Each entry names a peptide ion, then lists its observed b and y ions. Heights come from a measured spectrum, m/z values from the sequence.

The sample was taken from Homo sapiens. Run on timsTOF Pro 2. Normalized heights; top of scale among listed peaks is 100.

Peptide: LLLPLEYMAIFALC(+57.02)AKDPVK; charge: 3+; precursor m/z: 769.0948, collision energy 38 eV
227.175,28.4 "b2"
343.234,62.1 "y3"
409.215,28.4 "y7^2"
501.276,26.3 "y9^2"
657.393,51.6 "y6"
679.439,29.5 "b6"
813.923,45.3 "y14^2"
817.424,58.9 "y7"
930.508,24.2 "y8"
983.512,100.0 "y17^2"
1001.545,22.1 "y9"
1148.613,21.1 "y10"
1304.732,13.7 "b11"
1332.734,26.3 "y12"
1463.775,10.5 "y13"

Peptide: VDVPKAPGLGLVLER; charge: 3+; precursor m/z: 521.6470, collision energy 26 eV
304.162,51.7 "y2"
417.246,17.2 "y3"
516.314,60.4 "y4"
524.313,74.1 "b11^2"
610.356,17.2 "b6"
625.385,60.4 "y12^2"
629.398,65.5 "y5"
674.919,72.4 "y13^2"
686.420,100.0 "y6"
953.578,43.1 "y9"

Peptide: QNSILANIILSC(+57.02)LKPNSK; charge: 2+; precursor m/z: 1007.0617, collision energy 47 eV
443.225,59.8 "b4"
445.241,28.1 "y4"
573.336,15.9 "y5"
627.346,42.7 "b6"
686.420,100.0 "y6"
846.450,54.9 "y7"
967.557,29.3 "b9"
1046.566,12.2 "y9"
1080.641,25.6 "b10"
1159.650,12.2 "y10"
1457.814,26.8 "y13"
1568.883,26.8 "b14"
1683.983,63.4 "y15"

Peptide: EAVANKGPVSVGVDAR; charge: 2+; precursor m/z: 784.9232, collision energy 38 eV
246.156,96.4 "y2"
300.155,23.2 "b3"
361.183,64.3 "y3"
371.193,66.1 "b4"
460.251,19.6 "y4"
485.235,48.2 "b5"
517.273,92.9 "y5"
613.330,100.0 "b6"
616.341,82.1 "y6"
670.352,67.9 "b7"
703.373,35.7 "y7"
767.405,19.6 "b8"
899.495,82.1 "y9"
956.516,98.2 "y10"
1084.611,50.0 "y11"
1198.654,64.3 "y12"
1269.691,17.9 "y13"
1323.690,37.5 "b14"

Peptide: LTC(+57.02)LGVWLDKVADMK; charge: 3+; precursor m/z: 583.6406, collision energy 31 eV
278.153,36.5 "y2"
393.180,17.5 "y3"
553.289,73.0 "y9^2"
563.286,17.5 "y5"
593.818,100.0 "b10^2"
631.334,81.0 "y11^2"
687.876,46.0 "y12^2"
691.381,68.3 "y6"
806.408,65.1 "y7"
818.415,41.3 "y14^2"
919.492,66.7 "y8"
1058.534,63.5 "b9"
1105.571,90.5 "y9"
1261.661,65.1 "y11"